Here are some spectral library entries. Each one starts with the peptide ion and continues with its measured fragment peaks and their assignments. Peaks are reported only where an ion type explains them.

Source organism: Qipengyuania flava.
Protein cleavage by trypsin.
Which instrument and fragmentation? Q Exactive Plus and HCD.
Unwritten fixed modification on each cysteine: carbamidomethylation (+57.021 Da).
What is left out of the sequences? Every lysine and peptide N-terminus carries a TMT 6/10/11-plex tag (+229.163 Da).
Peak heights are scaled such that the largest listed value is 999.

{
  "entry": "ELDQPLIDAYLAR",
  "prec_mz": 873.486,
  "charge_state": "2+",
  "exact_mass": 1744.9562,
  "mz": [587.32, 593.34, 715.38, 1159.64, 359.21, 175.12, 230.17, 1031.59, 1153.62, 1142.62, 472.30, 331.22, 925.52, 864.97, 864.48, 1274.68, 136.08, 439.25, 708.37, 342.21, 1224.66, 444.30, 244.09],
  "int": [999, 830, 467, 465, 391, 356, 314, 313, 239, 182, 147, 140, 134, 132, 105, 100, 95, 93, 81, 76, 68, 62, 53],
  "ion": ["b3", "y5", "b4", "y10", "b1", "y1", "whole tag", "y9", "b8", "y10-NH3", "b2", "a1", "b6", "p-NH3 2+", "p-H2O 2+", "y11", "imm. Y", "int(PLID)", "y6", "y3-NH3", "b9", "a2", "int(DQ)"]
}
Estimated confidence: 99%

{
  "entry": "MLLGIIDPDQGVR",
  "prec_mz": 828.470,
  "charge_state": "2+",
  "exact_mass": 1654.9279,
  "mz": [671.35, 459.27, 985.59, 230.17, 361.21, 474.29, 644.40, 587.38, 757.48, 175.12, 1069.56, 333.22, 1197.67, 1182.64, 870.56, 1295.73, 786.37, 158.09],
  "int": [999, 447, 441, 269, 252, 200, 157, 148, 139, 129, 71, 62, 61, 59, 55, 52, 46, 44],
  "ion": ["y6", "y4", "b7", "whole tag", "b1", "b2", "b4", "b3", "b5", "y1", "y10", "a1", "b9", "y11", "b6", "y12", "y7", "y1-NH3"]
}
Estimated confidence: 99%

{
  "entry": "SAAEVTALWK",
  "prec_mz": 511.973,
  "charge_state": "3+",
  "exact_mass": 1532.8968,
  "mz": [562.35, 376.27, 588.32, 230.17, 687.39, 770.42, 159.09, 459.27, 675.44, 788.43, 859.47, 273.17, 841.46, 388.24, 560.32, 102.05],
  "int": [999, 988, 938, 450, 337, 294, 253, 251, 212, 195, 176, 133, 99, 98, 83, 71],
  "ion": ["y2", "y1", "b4", "whole tag", "b5", "b6-H2O", "imm. W", "b3", "y3", "b6", "b7", "y2-NH3 2+", "b7-H2O", "b2", "a4", "imm. E"]
}
Estimated confidence: 99%

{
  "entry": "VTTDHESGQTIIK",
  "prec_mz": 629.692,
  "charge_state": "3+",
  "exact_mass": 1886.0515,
  "mz": [110.07, 646.36, 489.36, 376.28, 230.17, 456.73, 392.21, 703.49, 602.44, 634.30, 500.25, 528.76, 975.60, 519.76, 888.58, 592.80],
  "int": [999, 979, 827, 758, 603, 518, 446, 415, 336, 298, 238, 238, 200, 180, 164, 153],
  "ion": ["imm. H", "b4", "y2", "y1", "whole tag", "b6 2+", "b5 2+", "y4", "y3", "b10-H2O 2+", "b7 2+", "b8 2+", "y7", "b8-H2O 2+", "y6", "b9 2+"]
}
Estimated confidence: 99%